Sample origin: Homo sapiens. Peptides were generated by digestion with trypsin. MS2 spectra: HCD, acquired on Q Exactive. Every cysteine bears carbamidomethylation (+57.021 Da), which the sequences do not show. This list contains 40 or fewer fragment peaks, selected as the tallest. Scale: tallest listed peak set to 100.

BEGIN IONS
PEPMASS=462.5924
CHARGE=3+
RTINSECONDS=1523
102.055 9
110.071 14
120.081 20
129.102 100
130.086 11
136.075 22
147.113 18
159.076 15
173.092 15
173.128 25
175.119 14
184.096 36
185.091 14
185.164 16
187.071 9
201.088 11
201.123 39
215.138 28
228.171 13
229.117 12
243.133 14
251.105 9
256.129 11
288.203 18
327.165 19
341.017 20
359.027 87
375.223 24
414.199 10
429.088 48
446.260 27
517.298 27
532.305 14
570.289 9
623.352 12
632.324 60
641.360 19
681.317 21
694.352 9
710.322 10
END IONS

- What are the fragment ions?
  147.11,y1 +K
375.22,y2 +K[Succinyl]
446.26,y3 +A
517.30,y4 +A
632.32,y5 +D
228.17,b2 +VK
641.36,b7
129.10,y1-H2O
130.09,y1-NH3
623.35,b7-H2O
256.13,int PSA
327.17,int PSAA
414.20,int PSAAS

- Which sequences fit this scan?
  VKPSAASIDAAK[Succinyl]K
Confidence: 0.90

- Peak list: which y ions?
  y1, y2, y3, y4 and y5.

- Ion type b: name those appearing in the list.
  b2 and b7.

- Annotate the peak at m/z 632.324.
  Peak at m/z 632.324, assigned y5: the last 5 residues (DAAKK), charge 1+.

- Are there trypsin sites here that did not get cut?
  The peptide contains none.